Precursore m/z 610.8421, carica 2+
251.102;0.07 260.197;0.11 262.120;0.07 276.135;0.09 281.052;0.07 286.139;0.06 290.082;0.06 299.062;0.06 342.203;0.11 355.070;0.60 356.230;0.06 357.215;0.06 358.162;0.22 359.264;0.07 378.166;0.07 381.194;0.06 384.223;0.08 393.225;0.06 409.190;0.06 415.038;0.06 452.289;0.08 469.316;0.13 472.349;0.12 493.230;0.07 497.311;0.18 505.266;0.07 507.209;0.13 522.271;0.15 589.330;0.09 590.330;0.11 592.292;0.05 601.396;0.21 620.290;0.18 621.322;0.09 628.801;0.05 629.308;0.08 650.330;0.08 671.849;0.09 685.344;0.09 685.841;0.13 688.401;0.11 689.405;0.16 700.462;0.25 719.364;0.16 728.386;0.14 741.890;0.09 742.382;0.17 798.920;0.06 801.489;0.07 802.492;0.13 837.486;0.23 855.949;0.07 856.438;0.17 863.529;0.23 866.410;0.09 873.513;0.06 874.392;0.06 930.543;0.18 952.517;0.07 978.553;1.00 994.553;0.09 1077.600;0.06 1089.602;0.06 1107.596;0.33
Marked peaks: y2+ 260.197; internal VEL 342.203; b3+ 358.162; y3+ 359.264; internal DYV 378.166; y4+ 472.349; internal YVEL 505.266; internal EDYV 507.209; y5+ 601.396; b5+ 620.290; y6+ 700.462; y7+ 863.529; y8+ 978.553; y9-H2O+ 1089.602; y9+ 1107.596
Best hit: LEDYVELVLK
Assignment confidence: confident
PTMs: none
Chemical formula: C57H93N11O18
Share of listed intensity explained: 38%
Bonds covered: 8 of 9
Precursor neutral mass: 1219.670 Da
Stretches of unproven order: L9-K10

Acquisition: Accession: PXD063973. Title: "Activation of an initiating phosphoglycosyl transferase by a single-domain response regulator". The biological source of the sample is Myxococcus xanthus DK 1622. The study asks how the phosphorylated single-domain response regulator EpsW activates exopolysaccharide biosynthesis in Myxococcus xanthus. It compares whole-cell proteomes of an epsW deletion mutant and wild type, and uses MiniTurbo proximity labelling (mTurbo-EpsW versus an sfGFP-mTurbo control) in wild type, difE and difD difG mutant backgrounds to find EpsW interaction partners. Protease used: trypsin. Fragmentation by HCD; spectra measured on Orbitrap Exploris 480.